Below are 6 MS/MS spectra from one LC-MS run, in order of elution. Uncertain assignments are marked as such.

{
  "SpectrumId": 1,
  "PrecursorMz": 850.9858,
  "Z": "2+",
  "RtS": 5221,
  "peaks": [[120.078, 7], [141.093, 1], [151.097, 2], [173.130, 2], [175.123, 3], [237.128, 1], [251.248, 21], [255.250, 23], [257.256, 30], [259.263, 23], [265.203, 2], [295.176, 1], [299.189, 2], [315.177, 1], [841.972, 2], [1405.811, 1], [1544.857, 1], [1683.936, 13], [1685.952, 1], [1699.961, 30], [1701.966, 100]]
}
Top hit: [TMTpro]-FQSLNAEVGK[TMTpro] - low
Fragment ions: 120.078: Imm-F

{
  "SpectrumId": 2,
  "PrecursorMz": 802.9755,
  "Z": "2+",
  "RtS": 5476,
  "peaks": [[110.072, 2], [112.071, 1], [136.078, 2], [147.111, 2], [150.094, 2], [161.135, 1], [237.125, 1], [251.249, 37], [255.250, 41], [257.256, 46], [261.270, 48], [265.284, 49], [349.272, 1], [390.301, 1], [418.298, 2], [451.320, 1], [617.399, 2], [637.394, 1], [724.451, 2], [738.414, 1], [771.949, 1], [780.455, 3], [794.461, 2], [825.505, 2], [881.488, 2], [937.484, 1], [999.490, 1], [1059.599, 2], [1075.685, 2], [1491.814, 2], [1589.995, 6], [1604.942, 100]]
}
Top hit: [TMTpro]-LQAYTSVSK[TMTpro] - fairly high
Monoisotopic mass: 1603.9431 Da
Stretches of unproven order: S6-S8
Fragment ions: 1604.942: precursor, 780.455: b4, 794.461: precursor-NH3^2+, 724.451: y4, 617.399: b3, 418.298: b1, 825.505: y5, 1059.599: y7, 136.078: Imm-Y, 390.301: a1, 451.320: y1

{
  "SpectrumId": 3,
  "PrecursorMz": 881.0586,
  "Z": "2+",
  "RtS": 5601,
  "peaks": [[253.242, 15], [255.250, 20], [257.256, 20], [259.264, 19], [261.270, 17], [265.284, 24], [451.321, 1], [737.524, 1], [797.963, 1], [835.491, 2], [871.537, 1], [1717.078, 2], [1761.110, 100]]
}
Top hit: [TMTpro]-K[TMTpro]TLDMIK[TMTpro] - fairly high
Monoisotopic mass: 1760.1052 Da
From protein: Endoplasmin (Hsp90b1, G3HQM6)
Location: 467-473
Stretches of unproven order: T2-I6
Fragment ions: 1761.110: precursor, 737.524: b1, 451.321: y1

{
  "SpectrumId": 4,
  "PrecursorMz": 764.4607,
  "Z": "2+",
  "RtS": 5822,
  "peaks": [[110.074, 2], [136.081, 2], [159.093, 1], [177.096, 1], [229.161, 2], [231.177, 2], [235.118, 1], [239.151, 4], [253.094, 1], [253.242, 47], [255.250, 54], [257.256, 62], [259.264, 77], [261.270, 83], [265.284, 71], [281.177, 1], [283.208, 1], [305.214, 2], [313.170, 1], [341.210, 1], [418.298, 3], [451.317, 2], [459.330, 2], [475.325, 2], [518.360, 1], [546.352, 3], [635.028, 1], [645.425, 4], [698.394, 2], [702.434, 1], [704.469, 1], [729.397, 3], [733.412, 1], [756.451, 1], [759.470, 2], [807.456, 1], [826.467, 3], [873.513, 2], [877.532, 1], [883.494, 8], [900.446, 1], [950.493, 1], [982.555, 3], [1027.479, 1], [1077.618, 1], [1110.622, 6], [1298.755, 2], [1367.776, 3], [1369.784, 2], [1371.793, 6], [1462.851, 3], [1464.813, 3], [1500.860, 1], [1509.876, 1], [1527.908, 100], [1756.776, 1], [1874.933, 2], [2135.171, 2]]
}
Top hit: [TMTpro]-LGAVGGNGFK[TMTpro] - fairly high
Monoisotopic mass: 1526.9066 Da
From protein: Elongator complex protein 1 (Elp1, G3H9F5)
Location: 465-474
Stretches of unproven order: G8-F9
Fragment ions: 1527.908: precursor, 883.494: y6, 1110.622: y9, 645.425: b4, 826.467: y5, 982.555: y7, 546.352: b3, 418.298: b1, 873.513: b7, 475.325: b2, 759.470: b6, 451.317: y1, 305.214: intact tag, 518.360: a3, 1077.618: b9, 702.434: b5

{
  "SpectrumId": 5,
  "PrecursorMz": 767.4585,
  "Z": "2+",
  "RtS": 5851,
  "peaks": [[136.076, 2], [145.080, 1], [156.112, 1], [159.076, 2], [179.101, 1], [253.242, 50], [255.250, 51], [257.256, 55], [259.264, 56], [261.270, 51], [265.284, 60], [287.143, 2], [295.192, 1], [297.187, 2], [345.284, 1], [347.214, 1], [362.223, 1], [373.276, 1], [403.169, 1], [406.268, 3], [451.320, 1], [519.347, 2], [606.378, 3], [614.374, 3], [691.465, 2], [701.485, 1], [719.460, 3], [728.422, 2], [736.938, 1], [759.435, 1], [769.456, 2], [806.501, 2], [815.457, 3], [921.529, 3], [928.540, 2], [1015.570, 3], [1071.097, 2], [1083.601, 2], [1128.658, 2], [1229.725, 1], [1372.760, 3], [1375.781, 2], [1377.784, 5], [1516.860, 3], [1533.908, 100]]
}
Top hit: [TMTpro]-TISLSNYK[TMTpro] - fairly high
Monoisotopic mass: 1532.9059 Da
Stretches of unproven order: none
Fragment ions: 1533.908: precursor, 606.378: b3, 1015.570: y6, 815.457: y4, 719.460: b4, 406.268: b1, 614.374: y2, 136.076: Imm-Y, 928.540: y5, 728.422: y3, 1083.601: b7, 519.347: b2, 691.465: a4, 1128.658: y7, 806.501: b5, 451.320: y1

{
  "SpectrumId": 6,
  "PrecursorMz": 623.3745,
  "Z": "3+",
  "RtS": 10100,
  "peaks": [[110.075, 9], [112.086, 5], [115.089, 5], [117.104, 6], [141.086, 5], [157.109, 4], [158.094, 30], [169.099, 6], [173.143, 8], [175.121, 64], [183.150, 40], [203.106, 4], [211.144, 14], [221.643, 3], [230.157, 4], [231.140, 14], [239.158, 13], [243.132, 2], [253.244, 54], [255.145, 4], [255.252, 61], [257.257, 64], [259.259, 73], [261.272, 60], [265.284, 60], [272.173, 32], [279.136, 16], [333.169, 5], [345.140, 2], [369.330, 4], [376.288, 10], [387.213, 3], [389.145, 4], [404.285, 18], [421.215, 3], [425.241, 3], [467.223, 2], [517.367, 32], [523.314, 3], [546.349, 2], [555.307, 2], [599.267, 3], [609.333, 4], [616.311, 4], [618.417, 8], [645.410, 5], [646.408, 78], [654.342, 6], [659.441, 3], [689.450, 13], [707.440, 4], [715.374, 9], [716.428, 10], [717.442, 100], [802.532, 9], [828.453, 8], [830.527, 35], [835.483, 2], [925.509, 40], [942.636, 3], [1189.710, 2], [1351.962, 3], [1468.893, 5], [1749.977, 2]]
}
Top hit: [TMTpro]-VLEAILPLVQTDPR - high
Monoisotopic mass: 1867.1103 Da
Stretches of unproven order: Q10-D12
Fragment ions: 717.442: b4, 646.408: b3, 175.121: y1, 925.509: y8, 183.150: LP-CO internal, 830.527: b5, 272.173: y2, 517.367: b2, 158.094: y1-NH3, 404.285: b1, 211.144: LP internal, 689.450: a4, 376.288: a1, 715.374: y6, 802.532: a5, 828.453: y7, 618.417: a3, 654.342: PLVQTD internal, 112.086: Imm-R-NH3, 157.109: y1-H2O, 255.145: y2-NH3, 616.311: y5, 599.267: y5-NH3, 345.140: QTD internal, 243.132: LE internal

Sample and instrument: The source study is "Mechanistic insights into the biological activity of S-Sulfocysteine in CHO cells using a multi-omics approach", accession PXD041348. Species sampled: Cricetulus griseus. Experimental condition: run type: fraction series; strain: CHO-K1 GS; material: cells; extract: tryptic peptides, high pH reversed-phase fraction; fraction: fraction 4. The protease here was trypsin. The data come from timsTOF Pro.